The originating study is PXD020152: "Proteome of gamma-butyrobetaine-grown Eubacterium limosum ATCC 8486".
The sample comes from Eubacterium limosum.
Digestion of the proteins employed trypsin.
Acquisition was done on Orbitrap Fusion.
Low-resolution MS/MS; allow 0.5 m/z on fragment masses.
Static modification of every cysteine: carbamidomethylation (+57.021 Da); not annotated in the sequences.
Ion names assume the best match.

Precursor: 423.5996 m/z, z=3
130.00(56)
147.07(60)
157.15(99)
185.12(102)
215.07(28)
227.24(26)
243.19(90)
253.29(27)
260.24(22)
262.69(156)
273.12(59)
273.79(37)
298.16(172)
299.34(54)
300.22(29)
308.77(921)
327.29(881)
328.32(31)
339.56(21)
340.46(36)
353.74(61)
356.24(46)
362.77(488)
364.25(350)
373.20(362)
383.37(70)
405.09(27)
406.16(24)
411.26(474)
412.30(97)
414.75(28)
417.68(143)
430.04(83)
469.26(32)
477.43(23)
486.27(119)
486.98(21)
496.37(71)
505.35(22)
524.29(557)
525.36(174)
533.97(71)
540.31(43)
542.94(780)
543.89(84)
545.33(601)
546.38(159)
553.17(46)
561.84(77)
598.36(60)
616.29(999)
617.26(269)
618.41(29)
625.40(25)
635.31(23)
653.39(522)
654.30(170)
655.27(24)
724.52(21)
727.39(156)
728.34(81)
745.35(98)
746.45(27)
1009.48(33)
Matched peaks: 147.07 [y1], 260.24 [y2], 373.20 [y3], 545.33 [y5], 273.12 [y5++], 616.29 [y6], 308.77 [y6++], 745.35 [y7], 430.04 [y8++], 486.27 [y9++], 542.94 [y10++], 185.12 [b2], 298.16 [b3], 411.26 [b4], 524.29 [b5], 262.69 [b5++], 653.39 [b6], 327.29 [b6++], 724.52 [b7], 362.77 [b7++], 1009.48 [b10], 505.35 [b10++], 561.84 [b11++], 130.00 [y1-NH3], 243.19 [y2-NH3], 356.24 [y3-NH3], 727.39 [y7-H2O], 364.25 [y7-H2O++], 353.74 [b7-H2O++], 157.15 [a2], 417.68 [precursor-H2O+++], 412.30 [b4 13C], 525.36 [b5 13C], 546.38 [y5 13C], 617.26 [y6 13C], 654.30 [b6 13C], 728.34 [y7-H2O 13C], 746.45 [y7 13C]
Suggested sequence: ALLLLEAN(+0.98)GLIK
P(correct): 0.98
Precursor mass error: +1.4 ppm | Matched intensity: 91% | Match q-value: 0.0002 | Observed mass: 1267.777 Da | Stretches of unproven order: A1-L2, N8-G9